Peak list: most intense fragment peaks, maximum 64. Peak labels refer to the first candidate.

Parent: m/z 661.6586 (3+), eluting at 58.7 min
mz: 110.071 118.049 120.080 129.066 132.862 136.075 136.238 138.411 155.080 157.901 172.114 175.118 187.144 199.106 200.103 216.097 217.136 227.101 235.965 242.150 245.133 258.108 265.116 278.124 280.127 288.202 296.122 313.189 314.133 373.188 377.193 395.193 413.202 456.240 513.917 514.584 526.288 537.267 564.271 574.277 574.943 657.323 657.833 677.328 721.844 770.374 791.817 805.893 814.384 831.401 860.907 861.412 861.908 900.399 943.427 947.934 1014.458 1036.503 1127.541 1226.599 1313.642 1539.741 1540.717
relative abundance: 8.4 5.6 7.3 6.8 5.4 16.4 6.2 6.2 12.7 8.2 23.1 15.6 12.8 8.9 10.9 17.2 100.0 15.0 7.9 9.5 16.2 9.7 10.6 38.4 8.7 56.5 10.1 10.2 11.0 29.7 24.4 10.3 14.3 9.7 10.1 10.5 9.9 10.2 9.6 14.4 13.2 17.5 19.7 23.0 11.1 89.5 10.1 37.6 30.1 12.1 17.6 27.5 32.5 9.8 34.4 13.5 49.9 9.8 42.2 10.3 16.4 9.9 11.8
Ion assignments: 175.118 y1 +R, 288.202 y2 +L, 677.328 y5 +YQ(-nh3)D, 814.384 y6 +H, 943.427 y7 +E, 1014.458 y8 +A, 1127.541 y9 +L, 564.271 y9++, 1226.599 y10 +V, 1313.642 y11 +S, 657.323 y11++, 721.844 y12++ +E, 1539.741 y13 +P, 770.374 y13++, 805.893 y14++ +A, 245.133 b2 +ML, 373.188 b3 +Q, 860.907 y15-H2O++, 861.412 y15-NH3++, 217.136 a2, 199.106 internal PE-CO, 200.103 internal QA, 227.101 internal PE, 242.150 internal LQ, 296.122 internal PES-H2O, 314.133 internal PES, 413.202 internal PESV, 526.288 internal PESVL, 110.071 Imm-H, 136.075 Imm-Y, 861.908 y15-NH3++ isotope
ID: MLQAPESVLAEHYQ(-nh3)DLR
Confidence in the match: likely
Neutral mass: 1981.954 Da

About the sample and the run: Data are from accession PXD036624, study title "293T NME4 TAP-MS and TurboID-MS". The sample comes from Homo sapiens. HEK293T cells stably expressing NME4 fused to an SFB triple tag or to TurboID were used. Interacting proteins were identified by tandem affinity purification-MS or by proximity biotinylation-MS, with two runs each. Experimental condition: strain: HEK293T; material: cells; treatment: bait: NME4. Enzymatic digestion was performed using trypsin. Recorded with HCD fragmentation (instrument: Q Exactive HF).